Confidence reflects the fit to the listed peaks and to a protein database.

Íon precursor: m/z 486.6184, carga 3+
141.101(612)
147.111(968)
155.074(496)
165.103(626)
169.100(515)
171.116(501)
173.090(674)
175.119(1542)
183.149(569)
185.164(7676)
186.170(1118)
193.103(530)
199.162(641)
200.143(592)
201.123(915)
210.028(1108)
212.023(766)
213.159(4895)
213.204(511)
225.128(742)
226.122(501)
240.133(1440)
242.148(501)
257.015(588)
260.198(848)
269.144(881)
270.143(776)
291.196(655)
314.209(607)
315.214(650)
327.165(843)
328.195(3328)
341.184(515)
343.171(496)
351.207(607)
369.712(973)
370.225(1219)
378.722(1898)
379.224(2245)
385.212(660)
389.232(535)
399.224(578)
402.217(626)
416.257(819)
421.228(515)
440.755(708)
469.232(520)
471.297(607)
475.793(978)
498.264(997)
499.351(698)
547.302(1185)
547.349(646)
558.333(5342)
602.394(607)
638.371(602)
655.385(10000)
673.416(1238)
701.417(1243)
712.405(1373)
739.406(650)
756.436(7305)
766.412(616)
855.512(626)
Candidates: {"RKLMTAPLSAELK": 0.90}
Modified residues: none; Chemical formula: C64H116N18O18S; Calculated monoisotopic mass: 1456.8436 Da; Mass error: -7.0 ppm; Matched intensity: 12%; Bond coverage: 5 of 12; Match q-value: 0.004; Protein: Uncharacterized protein (CHLRE_01g040000v5, A8HMG7); Position in protein: 27-39; Observed mass: 1456.833 Da; Order not fixed by the main ion series: R1-A6, P7-L8, S9-A10
Fragment matches: 147.111: y1 | 260.198: y2 | 351.207: b6++ | 370.225: y7-H2O++ | 379.224: y7++ | 389.232: y3 | 547.302: y5 | 673.416: a6 | 701.417: b6

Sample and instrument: The material is from Chlamydomonas reinhardtii. Recorded for this sample: strain: CC-503 cw92 mt+; material: cells; extract: nuclear proteins; medium: TAP medium; time: 24 h. Proteins were digested with trypsin. Measurements were performed with maXis as the instrument.